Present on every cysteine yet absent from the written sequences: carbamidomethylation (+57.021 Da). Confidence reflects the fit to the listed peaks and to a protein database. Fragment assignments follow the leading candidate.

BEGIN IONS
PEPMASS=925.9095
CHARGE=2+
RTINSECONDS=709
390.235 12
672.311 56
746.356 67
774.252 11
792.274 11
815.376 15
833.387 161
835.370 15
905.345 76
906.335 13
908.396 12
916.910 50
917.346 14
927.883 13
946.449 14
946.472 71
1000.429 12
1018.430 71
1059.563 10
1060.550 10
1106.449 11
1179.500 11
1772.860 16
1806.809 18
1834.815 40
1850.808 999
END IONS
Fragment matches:
mz,ion
746.356,y7
833.387,y8 +S
1018.430,b10
672.311,y6-17
815.376,y8-18
1000.429,b10-18
916.910,parent-18(2+)
1850.808,parent
Peptide candidates:
1) EGGKDACKGDSGGPLS[Formyl]CK (speculative)

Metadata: Sample organism: Homo sapiens. The digesting enzyme was trypsin. Note that the data were acquired on timsTOF Pro with CID fragmentation.